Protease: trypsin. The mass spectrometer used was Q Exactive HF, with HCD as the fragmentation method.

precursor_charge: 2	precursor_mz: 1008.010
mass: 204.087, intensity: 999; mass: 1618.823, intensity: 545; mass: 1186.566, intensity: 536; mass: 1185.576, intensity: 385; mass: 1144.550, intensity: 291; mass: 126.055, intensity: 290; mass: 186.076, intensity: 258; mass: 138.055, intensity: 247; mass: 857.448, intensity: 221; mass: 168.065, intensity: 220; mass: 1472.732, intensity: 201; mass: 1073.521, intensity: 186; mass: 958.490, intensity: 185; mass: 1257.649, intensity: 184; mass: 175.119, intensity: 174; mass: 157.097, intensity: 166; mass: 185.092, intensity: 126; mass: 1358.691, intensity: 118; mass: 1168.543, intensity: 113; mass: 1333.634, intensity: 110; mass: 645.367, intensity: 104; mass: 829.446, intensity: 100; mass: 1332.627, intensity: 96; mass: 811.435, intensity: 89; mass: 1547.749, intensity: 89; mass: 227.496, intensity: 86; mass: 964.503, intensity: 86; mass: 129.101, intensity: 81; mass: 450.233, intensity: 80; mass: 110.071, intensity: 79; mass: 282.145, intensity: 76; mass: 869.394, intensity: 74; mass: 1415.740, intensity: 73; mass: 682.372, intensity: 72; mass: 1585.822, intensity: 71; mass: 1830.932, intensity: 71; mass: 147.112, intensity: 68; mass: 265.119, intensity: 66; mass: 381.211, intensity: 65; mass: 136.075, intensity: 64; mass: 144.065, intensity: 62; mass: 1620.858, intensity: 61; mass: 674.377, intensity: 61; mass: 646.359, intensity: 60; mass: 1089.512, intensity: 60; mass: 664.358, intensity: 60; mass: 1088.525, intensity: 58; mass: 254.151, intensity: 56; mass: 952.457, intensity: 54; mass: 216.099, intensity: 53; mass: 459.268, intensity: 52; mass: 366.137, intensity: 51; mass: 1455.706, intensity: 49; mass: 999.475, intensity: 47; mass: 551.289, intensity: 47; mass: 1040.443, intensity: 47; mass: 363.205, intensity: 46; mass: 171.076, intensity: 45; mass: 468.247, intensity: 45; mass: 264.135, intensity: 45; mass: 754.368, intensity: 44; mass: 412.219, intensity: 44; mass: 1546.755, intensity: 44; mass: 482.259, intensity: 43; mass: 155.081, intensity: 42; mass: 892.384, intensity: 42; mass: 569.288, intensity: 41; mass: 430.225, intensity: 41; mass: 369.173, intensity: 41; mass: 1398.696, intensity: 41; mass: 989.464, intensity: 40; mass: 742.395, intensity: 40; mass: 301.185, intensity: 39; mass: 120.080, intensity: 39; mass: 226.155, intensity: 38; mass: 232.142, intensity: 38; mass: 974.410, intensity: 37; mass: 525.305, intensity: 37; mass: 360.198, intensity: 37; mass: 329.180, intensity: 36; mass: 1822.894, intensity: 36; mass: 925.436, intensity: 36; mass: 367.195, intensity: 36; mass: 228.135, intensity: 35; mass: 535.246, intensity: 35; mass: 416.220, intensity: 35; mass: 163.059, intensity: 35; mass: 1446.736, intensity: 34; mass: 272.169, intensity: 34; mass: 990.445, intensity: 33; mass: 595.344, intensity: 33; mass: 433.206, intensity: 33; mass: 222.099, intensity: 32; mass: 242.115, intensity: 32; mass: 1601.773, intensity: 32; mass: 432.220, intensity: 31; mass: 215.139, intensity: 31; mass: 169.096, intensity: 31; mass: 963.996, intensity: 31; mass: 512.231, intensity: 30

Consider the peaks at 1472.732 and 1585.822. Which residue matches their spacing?
Difference 113.090, in line with leucine or isoleucine (L/I) (residue mass 113.084).

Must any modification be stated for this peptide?
Negative.

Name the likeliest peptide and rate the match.
1) ASLGTLNTLADTPDSVVQGR (0.90)

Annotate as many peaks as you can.
175.119	y1
232.142	y2
254.151	b3-H2O
301.185	a4
329.180	b4
360.198	y3
412.219	b5-H2O
430.225	b5
459.268	y4
525.305	b6-H2O
645.367	y6
857.448	y8
958.490	y9
963.996	y19-NH3(2+)
1073.521	y10
1144.550	y11
1257.649	y12
1358.691	y13
1455.706	y14-NH3
1472.732	y14
1585.822	y15

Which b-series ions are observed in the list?
b4 and b5.

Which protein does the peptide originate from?
Beta-1,4 N-acetylgalactosaminyltransferase (B4GALNT2, A0A3Q1NNN5), residues 203 to 222.

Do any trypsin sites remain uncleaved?
Count: 0.